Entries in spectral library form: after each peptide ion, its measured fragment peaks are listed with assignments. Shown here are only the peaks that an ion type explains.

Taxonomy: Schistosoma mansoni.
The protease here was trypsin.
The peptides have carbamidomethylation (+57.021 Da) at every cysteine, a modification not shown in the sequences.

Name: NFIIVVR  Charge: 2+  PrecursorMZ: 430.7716
72.081	21	V immonium
86.097	70	L/I immonium
87.056	6	a1
112.087	3	R-17 immonium
120.081	44	F immonium
158.092	8	y1-17
175.119	33	y1
185.164	2	int. IV-28
199.144	3	int. VV
199.181	4	int. II-28
213.160	3	int. IV
227.176	4	int. II
234.124	70	a2
245.092	4	b2-17
257.161	11	y2-17
262.118	19	b2
274.187	6	y2
326.244	3	int. IIV
356.229	5	y3-17
373.256	27	y3
375.203	10	b3
469.317	2	y4-17
486.340	100	y4
599.424	85	y5
Estimated confidence: 0.99

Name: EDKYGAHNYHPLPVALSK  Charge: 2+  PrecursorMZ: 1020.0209
234.145	45	y2
268.165	51	int. PVA
347.229	22	y3
381.250	12	int. LPVA
415.173	8	int. HNY
418.265	33	y4
478.300	10	int. PLPVA
518.223	8	b4-18
536.234	6	b4
608.268	11	b10^2
614.387	100	y6
704.334	6	b12-18^2
783.343	6	b7-18
824.525	42	y8
833.935	9	y15^2
1078.459	13	b9
1197.510	40	b10-18
1198.497	9	b10-17
1215.521	50	b10
1408.622	9	b12-17
1425.654	27	b12
Estimated confidence: 0.99

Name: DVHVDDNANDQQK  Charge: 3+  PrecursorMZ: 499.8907
110.071	100	H immonium
129.102	80	y1-18
130.087	16	y1-17
147.113	15	y1
187.108	17	a2
258.145	13	y2-17
334.151	17	b3-18
352.163	58	b3
385.219	15	y3-18
386.203	12	y3-17
451.231	30	b4
467.190	17	int. HVDD
518.258	17	y4
632.301	56	y5
681.282	14	b6
795.328	39	b7
Estimated confidence: 0.99